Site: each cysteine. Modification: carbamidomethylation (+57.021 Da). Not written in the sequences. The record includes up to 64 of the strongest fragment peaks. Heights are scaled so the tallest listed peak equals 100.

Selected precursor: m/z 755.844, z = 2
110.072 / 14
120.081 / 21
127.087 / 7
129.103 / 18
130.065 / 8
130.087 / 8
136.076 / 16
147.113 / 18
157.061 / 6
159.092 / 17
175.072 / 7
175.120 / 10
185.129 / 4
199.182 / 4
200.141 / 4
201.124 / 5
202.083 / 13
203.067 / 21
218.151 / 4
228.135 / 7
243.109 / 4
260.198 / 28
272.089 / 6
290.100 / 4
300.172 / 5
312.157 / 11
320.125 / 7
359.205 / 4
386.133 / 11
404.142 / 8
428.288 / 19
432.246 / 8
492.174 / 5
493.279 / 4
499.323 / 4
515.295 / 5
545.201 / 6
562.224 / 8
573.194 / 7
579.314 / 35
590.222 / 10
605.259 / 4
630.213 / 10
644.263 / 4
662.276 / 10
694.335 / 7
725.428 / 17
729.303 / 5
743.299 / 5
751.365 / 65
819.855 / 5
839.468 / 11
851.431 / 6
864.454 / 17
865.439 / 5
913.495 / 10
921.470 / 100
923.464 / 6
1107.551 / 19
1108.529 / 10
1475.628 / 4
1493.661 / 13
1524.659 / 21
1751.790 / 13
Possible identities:
- SDSNWGIGDFGDLK (almost certain, 99%)
Explained intensity: 61%; Cleavages seen: 10 of 13; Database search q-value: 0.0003; Precursor neutral mass: 1509.673 Da; Order not fixed by the main ion series: S1-D2, G8-D9, G11-D12
What each peak is:
120.081: F immonium
129.103: y1-H2O
130.087: y1-NH3
147.113: y1
159.092: W immonium
175.072: a2
202.083: int SN
203.067: b2
228.135: int GIG
260.198: y2
272.089: b3-H2O
290.100: b3
320.125: int GDF
386.133: b4-H2O
404.142: b4
432.246: y4
562.224: a5
573.194: b5-NH3
579.314: y5
590.222: b5
630.213: b6-NH3
743.299: b7-NH3
751.365: y7
864.454: y8
921.470: y9
1107.551: y10

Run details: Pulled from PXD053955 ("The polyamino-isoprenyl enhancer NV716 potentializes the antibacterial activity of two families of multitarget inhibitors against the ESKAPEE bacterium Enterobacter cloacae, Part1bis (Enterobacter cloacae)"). Sample from Enterobacter cloacae. Sample conditions: strain: ATCC 23355; material: cell lysate; extract: streptavidin enrichment of click-labelled proteins. Protease: trypsin. These spectra were measured on Q Exactive Plus. Peaks come from MaxQuant's processed lists, in which most multiply charged fragments are given as 1+.